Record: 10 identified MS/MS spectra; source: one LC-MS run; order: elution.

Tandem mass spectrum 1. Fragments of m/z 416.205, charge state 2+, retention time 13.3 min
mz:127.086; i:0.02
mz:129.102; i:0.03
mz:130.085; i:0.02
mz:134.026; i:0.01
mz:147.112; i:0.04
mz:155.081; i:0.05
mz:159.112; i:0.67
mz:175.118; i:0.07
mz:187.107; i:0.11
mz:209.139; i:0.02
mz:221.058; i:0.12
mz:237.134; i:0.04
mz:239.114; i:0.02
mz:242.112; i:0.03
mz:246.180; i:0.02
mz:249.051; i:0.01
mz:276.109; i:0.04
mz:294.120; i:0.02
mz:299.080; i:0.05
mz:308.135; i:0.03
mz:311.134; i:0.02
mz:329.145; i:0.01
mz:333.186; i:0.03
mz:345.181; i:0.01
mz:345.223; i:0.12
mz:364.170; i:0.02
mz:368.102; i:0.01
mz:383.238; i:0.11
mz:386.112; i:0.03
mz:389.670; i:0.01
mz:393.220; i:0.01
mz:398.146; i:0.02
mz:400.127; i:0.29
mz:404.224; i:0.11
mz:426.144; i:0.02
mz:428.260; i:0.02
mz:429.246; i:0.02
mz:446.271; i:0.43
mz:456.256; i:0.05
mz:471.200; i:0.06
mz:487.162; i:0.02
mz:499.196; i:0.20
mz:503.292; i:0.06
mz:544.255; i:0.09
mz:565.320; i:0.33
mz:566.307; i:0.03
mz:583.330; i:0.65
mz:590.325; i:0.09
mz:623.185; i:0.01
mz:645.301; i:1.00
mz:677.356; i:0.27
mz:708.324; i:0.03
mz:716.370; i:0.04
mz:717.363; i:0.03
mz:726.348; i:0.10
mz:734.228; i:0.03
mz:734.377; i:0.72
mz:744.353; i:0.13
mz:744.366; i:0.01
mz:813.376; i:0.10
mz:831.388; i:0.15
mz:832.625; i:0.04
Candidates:
* SVTC[+58.0055]HVK	90%
Peak assignments: y1-H2O 129.102; y1-NH3 130.085; y1 147.112; a2 159.112; b2 187.107; y2 246.180; y6-NH3 2+ 364.170; y3 383.238; int(C[+58.0055]HV) 398.146; int(TC[+58.0055]H) 400.127; int(VTC[+58.0055]H) 499.196; y4 544.255; y5 645.301; y6-H2O 726.348; y6 744.366

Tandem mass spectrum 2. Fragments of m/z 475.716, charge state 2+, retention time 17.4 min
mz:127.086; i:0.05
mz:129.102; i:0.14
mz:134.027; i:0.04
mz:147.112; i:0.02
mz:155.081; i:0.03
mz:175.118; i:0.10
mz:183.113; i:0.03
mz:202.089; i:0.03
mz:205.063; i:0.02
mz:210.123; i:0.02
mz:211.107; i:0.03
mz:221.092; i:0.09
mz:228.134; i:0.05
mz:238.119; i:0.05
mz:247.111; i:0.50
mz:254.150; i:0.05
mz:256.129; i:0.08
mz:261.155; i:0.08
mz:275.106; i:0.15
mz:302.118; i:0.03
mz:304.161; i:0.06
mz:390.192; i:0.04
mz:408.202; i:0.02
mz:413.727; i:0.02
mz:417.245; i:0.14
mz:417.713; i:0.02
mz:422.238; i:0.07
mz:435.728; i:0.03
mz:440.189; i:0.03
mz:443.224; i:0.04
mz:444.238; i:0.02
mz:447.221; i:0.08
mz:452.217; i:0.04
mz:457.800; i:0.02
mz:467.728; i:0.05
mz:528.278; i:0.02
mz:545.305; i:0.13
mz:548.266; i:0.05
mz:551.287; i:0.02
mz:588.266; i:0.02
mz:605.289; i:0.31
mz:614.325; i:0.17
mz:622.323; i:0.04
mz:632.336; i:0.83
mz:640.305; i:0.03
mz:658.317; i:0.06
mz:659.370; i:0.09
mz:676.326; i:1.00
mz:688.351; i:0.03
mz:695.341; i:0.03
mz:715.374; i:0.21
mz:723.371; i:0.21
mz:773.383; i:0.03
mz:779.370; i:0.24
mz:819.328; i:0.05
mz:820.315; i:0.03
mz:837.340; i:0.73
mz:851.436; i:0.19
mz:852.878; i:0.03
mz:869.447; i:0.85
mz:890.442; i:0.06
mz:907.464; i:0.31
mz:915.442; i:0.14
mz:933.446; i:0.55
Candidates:
* LC[+58.0055]AGTGENK	90%
Protein match: Lactotransferrin (LTF, P02788)
Peak assignments: y1-H2O 129.102; y1 147.112; a2 247.111; y2 261.155; b2 275.106; y4 447.221; y5 548.266; y6-NH3 588.266; y6 605.289; y7-H2O 658.317; y7 676.326; y8-H2O 819.328; y8-NH3 820.315; y8 837.340

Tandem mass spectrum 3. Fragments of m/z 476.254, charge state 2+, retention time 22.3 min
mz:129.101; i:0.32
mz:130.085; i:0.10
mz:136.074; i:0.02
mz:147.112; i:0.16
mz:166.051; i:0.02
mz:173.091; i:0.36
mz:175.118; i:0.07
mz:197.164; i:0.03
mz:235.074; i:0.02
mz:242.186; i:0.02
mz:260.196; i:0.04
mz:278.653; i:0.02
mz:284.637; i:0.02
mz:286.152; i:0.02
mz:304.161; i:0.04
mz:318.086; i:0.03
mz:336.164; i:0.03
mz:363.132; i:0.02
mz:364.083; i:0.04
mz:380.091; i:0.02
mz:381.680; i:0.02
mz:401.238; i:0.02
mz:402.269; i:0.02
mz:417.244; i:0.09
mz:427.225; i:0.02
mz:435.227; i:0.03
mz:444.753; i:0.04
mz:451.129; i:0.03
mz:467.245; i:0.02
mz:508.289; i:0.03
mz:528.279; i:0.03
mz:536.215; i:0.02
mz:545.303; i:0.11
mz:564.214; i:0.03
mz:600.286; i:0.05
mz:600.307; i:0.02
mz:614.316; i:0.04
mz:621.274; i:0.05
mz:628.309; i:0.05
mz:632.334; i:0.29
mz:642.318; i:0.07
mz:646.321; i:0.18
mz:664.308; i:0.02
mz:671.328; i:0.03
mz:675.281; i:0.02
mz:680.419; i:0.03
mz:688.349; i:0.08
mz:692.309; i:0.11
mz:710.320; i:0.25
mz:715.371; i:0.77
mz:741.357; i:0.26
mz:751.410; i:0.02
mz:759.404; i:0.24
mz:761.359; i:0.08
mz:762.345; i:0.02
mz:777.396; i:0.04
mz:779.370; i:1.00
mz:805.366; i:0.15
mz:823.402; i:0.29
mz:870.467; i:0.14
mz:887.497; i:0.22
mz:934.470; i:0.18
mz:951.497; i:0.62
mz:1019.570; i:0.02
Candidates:
* KLC[+58.0055]M[+15.9949]AALK	90%
Peak assignments: y1-H2O 129.101; y1-NH3 130.085; y1 147.112; b2 242.186; y2 260.196; y4 402.269; precursor-H2O 2+ 467.245; b5 621.274; b6-CH4SO 628.309; y6-CH4SO 646.321; b6-NH3 675.281; b6 692.309; y6 710.320; y7-CH4SO 759.404; y7 823.402; precursor 951.497

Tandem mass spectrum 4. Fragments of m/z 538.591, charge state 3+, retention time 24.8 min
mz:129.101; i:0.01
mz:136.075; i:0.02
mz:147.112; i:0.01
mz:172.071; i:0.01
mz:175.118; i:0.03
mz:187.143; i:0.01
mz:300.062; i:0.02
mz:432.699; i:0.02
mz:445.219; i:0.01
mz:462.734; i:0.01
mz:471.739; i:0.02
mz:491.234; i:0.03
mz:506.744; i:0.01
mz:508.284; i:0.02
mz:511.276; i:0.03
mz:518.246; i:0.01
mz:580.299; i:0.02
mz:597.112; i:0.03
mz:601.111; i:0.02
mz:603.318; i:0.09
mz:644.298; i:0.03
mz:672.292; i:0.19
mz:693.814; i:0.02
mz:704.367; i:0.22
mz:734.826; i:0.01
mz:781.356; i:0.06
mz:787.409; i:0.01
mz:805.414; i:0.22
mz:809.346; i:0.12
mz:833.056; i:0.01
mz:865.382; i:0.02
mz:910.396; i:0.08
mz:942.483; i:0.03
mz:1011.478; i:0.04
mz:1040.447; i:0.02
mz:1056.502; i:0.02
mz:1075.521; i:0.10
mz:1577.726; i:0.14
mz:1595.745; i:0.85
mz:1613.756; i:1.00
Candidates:
* RAPWC[+58.0055]HTTNSQVR	90%
Protein match: Plasminogen (PLG, P00747)
Peak assignments: y1 175.118; y8-H2O 2+ 462.734; y8 2+ 471.739; b4 511.276; y5 603.318; a5 644.298; b5 672.292; y11 2+ 693.814; y6 704.367; a6 781.356; y7-H2O 787.409; y7 805.414; b6 809.346; b7 910.396; y8 942.483; precursor 1613.756

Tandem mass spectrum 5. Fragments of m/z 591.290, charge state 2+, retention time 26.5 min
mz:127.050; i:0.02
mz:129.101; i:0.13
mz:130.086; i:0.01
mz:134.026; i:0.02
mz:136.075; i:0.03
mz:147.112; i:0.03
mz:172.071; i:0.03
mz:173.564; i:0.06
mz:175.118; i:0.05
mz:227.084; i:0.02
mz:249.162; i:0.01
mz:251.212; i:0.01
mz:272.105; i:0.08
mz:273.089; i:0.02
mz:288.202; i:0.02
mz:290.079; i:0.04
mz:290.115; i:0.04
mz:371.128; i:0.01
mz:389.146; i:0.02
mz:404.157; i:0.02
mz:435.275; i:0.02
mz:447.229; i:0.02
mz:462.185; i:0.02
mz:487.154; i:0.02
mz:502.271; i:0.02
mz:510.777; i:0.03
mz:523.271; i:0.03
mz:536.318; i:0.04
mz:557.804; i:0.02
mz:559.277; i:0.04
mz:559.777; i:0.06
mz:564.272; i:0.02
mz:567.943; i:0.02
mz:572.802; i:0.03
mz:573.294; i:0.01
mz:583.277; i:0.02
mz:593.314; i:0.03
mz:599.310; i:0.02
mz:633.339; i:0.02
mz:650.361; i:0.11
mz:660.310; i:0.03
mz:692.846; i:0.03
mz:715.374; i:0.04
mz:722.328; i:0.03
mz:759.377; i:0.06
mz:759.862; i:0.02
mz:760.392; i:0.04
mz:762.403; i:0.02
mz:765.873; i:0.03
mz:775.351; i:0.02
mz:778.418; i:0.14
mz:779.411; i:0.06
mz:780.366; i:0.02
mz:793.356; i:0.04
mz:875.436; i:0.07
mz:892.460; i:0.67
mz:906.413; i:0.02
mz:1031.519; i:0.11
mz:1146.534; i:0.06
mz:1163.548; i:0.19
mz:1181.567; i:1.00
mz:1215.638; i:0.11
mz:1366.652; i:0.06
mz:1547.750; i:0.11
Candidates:
* C[+58.0055]KNQNTFLR	90%
Protein match: Eosinophil cationic protein (RNASE3, P12724)
Peak assignments: a1 134.026; y1 175.118; b2-H2O 272.105; b2-NH3 273.089; y2 288.202; b2 290.115; b3 404.157; y3 435.275; y8-NH3 2+ 502.271; y8 2+ 510.777; y4 536.318; y5-NH3 633.339; y5 650.361; y6 778.418; y7-NH3 875.436; y7 892.460; precursor 1181.567

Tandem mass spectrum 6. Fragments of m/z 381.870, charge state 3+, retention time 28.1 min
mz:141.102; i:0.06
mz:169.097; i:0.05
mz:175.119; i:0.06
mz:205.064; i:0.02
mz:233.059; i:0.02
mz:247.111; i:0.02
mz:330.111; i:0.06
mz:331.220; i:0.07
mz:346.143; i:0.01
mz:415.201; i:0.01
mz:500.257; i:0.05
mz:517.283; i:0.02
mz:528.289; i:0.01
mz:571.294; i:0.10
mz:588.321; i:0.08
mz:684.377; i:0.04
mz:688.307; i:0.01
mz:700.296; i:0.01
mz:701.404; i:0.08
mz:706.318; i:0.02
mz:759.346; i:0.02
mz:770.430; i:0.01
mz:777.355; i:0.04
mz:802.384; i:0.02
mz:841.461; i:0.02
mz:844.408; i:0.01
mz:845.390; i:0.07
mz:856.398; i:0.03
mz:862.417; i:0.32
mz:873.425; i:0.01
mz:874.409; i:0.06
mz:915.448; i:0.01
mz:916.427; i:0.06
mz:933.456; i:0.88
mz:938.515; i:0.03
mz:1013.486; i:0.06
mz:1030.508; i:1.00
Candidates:
* IPAC[+58.0055]IAGERR	90%
Peak assignments: int(PA-CO) 141.102; int(PA) 169.097; y1 175.119; int(AC[+58.0055]-CO) 205.064; int(AC[+58.0055]) 233.059; int(PAC[+58.0055]) 330.111; y2 331.220; int(AC[+58.0055]I) 346.143; y4-NH3 500.257; y4 517.283; y5-NH3 571.294; y5 588.321; y6-NH3 684.377; y6 701.404; y7-H2O 844.408; y7-NH3 845.390; y7 862.417; y8-H2O 915.448; y8-NH3 916.427; y8 933.456; y9-NH3 1013.486; y9 1030.508

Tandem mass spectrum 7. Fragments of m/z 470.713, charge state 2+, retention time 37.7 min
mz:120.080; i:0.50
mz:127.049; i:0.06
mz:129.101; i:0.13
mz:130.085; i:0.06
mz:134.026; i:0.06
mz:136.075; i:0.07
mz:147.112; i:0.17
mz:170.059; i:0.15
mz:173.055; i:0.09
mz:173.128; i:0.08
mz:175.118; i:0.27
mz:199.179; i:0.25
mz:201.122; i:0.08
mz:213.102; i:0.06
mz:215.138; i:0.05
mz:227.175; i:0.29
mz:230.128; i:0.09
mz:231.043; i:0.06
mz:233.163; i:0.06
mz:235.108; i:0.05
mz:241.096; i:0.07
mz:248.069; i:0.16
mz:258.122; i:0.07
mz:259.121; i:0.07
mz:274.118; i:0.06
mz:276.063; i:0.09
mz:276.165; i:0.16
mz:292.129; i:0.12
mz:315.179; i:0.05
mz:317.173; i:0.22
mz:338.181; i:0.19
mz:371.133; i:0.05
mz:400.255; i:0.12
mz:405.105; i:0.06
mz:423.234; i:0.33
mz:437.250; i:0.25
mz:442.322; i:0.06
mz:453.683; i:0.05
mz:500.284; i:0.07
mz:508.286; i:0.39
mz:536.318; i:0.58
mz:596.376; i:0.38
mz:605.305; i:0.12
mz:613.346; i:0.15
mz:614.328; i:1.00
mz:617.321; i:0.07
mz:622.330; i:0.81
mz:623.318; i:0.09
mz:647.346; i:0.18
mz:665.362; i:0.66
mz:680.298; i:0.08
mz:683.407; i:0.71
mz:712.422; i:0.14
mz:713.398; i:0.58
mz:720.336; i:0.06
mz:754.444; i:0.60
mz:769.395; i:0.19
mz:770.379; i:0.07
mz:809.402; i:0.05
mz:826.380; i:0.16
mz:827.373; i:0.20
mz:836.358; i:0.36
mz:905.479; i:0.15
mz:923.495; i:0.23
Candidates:
* NC[+58.0055]ELFTR	90%
Protein match: Coagulation factor X (F10, P00742)
Peak assignments: immonium F 120.080; y1 175.118; a2 248.069; b2 276.063; y2 276.165; b3 405.105; y3 423.234; y4 536.318; y5-H2O 647.346; y5 665.362; y6 826.380

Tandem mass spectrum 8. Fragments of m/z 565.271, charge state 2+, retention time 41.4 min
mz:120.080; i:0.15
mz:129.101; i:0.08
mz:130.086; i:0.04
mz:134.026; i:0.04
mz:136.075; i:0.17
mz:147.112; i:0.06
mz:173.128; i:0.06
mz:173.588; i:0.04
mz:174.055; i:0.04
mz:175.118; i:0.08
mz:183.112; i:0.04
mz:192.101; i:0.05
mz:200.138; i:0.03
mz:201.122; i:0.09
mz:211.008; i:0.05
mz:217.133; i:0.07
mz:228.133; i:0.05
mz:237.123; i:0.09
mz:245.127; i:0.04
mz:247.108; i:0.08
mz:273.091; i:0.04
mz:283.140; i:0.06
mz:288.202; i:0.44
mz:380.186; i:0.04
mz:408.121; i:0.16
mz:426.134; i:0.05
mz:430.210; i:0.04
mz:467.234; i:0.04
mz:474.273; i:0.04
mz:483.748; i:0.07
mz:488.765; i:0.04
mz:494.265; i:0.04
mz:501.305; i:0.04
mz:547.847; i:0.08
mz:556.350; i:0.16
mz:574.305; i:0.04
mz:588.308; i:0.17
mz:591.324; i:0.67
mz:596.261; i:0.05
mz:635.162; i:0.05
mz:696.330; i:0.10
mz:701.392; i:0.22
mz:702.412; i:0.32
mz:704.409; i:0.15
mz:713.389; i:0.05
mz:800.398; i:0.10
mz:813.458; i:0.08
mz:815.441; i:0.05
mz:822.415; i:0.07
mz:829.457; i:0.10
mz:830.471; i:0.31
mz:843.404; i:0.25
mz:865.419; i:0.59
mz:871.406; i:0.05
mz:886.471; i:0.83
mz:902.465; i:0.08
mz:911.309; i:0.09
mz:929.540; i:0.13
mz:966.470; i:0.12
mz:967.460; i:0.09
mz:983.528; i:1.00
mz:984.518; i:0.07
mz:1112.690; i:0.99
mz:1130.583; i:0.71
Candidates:
* YTC[+58.0055]LPGYVR	90%
Protein match: C4b-binding protein alpha chain (C4BPA, P04003)
Peak assignments: immonium Y 136.075; y1 175.118; a2 237.123; b2-H2O 247.108; b3-H2O 408.121; b3 426.134; y8 2+ 483.748; y4 494.265; y5-NH3 574.305; y5 591.324; y6 704.409; y7 865.419; y8 966.470
Looks chimeric with: FPGQLNADLR (2+, m/z 565.80): b2 245.127; y2 288.202; b4 430.210; y5 588.308; y6 701.392; b8 843.404; y8 886.471; y9 983.528

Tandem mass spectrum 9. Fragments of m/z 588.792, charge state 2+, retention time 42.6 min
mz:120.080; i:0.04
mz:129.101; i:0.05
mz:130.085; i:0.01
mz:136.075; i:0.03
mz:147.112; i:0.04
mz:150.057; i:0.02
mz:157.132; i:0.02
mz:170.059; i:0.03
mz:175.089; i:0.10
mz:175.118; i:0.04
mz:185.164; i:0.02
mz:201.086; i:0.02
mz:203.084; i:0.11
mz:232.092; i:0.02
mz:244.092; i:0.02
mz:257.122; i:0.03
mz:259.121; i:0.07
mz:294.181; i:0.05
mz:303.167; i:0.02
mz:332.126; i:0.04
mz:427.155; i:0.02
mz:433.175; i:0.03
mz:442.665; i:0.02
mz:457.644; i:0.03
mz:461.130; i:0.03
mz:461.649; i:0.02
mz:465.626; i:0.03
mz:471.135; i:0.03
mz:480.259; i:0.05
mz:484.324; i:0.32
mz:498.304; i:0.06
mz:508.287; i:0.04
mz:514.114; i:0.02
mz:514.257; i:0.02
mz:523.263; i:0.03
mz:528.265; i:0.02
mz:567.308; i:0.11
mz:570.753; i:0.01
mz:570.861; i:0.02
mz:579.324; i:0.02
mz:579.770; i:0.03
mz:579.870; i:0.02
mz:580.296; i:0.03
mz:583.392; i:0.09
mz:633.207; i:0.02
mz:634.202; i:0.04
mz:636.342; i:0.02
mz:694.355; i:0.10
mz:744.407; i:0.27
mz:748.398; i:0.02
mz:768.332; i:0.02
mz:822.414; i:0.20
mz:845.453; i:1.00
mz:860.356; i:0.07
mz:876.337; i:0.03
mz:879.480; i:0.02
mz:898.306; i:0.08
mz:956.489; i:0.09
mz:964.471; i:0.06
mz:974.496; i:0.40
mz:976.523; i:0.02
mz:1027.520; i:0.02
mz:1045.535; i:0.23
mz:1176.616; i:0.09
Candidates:
* MAETC[+58.0055]VPVLR	90%
Protein match: Uromodulin (UMOD, P07911)
Peak assignments: a2 175.089; y1 175.118; int(AE) 201.086; b2 203.084; b3 332.126; b4 433.175; y4 484.324; y5 583.392; y6 744.407; y7 845.453; y8-H2O 956.489; y8 974.496; y9-H2O 1027.520; y9 1045.535

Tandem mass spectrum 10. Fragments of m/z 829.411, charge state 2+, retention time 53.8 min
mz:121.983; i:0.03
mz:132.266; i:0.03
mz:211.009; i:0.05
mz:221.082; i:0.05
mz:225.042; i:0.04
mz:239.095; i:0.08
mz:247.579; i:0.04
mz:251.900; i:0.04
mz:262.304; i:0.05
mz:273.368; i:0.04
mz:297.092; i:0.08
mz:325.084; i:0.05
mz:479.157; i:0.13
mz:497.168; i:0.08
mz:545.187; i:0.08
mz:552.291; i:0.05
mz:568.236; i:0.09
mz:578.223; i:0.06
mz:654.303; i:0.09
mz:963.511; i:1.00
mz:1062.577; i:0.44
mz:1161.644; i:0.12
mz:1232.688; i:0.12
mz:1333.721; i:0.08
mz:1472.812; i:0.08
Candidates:
* C[+58.0055]YTAVVPLVYGGETK	90%
Protein match: Immunoglobulin J chain (JCHAIN, P01591)
Peak assignments: a2 297.092; b2 325.084; b4-H2O 479.157; b4 497.168; b5-H2O 578.223; y6 654.303; y9 963.511; y10 1062.577; y11 1161.644; y12 1232.688; y13 1333.721

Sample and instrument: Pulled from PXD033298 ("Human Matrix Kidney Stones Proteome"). The sample under study is from Homo sapiens. Proteomic characterisation of human kidney matrix stones to describe their protein composition. Three stones from patients with nephrolithiasis were each analysed in up to three technical replicate LC-MS/MS runs, without a comparison group. Sample details: material: kidney matrix stone; clinical group: nephrolithiasis; extract: guanidine HCl/EDTA protein extract, tryptic digest. Cleavage enzyme: trypsin. The instrument in this experiment was Orbitrap Fusion.